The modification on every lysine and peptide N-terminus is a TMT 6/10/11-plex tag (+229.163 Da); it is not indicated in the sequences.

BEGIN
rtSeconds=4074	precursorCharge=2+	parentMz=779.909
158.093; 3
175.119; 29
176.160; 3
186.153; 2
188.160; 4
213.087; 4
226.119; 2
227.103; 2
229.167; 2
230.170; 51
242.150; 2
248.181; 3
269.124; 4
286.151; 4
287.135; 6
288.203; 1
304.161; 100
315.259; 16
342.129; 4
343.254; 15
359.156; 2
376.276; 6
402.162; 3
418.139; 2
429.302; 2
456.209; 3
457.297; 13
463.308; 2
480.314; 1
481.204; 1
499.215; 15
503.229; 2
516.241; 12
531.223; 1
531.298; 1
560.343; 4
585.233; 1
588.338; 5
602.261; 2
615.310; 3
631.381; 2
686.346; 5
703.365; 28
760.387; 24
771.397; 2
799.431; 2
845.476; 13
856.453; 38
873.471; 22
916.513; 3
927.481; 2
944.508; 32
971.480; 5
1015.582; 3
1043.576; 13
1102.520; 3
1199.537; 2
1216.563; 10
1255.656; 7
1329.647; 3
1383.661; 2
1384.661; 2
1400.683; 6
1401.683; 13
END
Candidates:
  INMDGIAVPDER, probability 99%
PTMs: only the fixed ones | Calculated monoisotopic mass: 1557.8024 Da | Explained intensity: 87% | Cleavages seen: 10 of 11 | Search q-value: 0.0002 | Organism: Drosophila melanogaster | Order not shown by the fragments: P9-D10
What each peak is: [(158.093, "y1-17"), (175.119, "y1"), (213.087, "int(PD)"), (230.170, "cleaved tag"), (242.150, "int(GIA)"), (286.151, "y2-18"), (287.135, "y2-17"), (304.161, "y2"), (315.259, "a1"), (342.129, "int(PDE)"), (343.254, "b1"), (402.162, "y3-17"), (418.139, "int(NMDG)"), (429.302, "a2"), (457.297, "b2"), (499.215, "y4-17"), (516.241, "y4"), (560.343, "a3"), (588.338, "b3"), (615.310, "y5"), (686.346, "y6"), (703.365, "b4"), (760.387, "b5"), (771.397, "p-17^2"), (799.431, "y7"), (845.476, "a6"), (856.453, "y8"), (873.471, "b6"), (916.513, "a7"), (927.481, "b7-17"), (944.508, "b7"), (971.480, "y9"), (1015.582, "a8"), (1043.576, "b8"), (1102.520, "y10"), (1199.537, "y11-17"), (1216.563, "y11"), (1255.656, "b10")]

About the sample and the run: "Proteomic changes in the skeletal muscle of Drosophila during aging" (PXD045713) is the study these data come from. The origin of the sample is Drosophila melanogaster. The protein sample was treated with trypsin for digestion. Recorded with HCD fragmentation (instrument: Orbitrap Fusion).